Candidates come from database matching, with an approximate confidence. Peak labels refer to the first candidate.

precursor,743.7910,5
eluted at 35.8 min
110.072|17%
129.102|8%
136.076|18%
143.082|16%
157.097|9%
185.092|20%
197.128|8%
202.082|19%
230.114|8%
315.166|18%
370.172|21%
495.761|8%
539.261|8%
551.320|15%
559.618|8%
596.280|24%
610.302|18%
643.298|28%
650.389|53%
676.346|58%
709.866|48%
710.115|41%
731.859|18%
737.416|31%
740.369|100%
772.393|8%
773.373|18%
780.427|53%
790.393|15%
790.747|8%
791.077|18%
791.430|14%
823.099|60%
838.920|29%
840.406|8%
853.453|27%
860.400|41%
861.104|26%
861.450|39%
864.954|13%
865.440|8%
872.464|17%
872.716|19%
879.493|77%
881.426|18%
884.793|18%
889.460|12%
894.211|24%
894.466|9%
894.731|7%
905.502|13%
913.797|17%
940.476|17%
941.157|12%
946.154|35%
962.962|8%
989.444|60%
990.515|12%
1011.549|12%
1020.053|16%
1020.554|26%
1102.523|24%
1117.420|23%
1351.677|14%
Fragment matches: 740.37 is y7; 853.45 is y8; 990.52 is y9; 495.76 is y9++; 1351.68 is y12; 676.35 is y12++; 790.39 is y14++; 838.92 is y15++; 559.62 is y15+++; 790.75 is y21+++; 823.10 is y22+++; 861.10 is y23+++; 884.79 is y24+++; 913.80 is y25+++; 946.15 is y26+++; 143.08 is b2; 230.11 is b3; 780.43 is b8; 879.49 is b9; 1020.05 is b20++; 129.10 is y1-H2O; 539.26 is y5-NH3; 731.86 is y13-H2O++; 791.43 is b16-NH3++; 1011.55 is b20-NH3++; 157.10 is int. SP-CO; 185.09 is int. SP; 197.13 is int. VP; 370.17 is int. PSAN; 551.32 is int. PPKVE; 650.39 is int. PPKVEV; 110.07 is imm H; 136.08 is imm Y; 791.08 is y21+++ M+1; 1020.55 is b20++ M+1
Ranking:
#1 AASPPKVEVPSANPPRLPETPVEPTYHLPSSQGHK 0.90
Modified residues: none | Mass error: +0.6 ppm | Explained intensity: 58% | Protein: Uncharacterized protein C8orf58 (C8orf58, Q8NAV2) | Location: 259-293 | Observed mass: 3713.919 Da

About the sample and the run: Species: Homo sapiens. The digest was prepared with trypsin. Acquired with HCD fragmentation.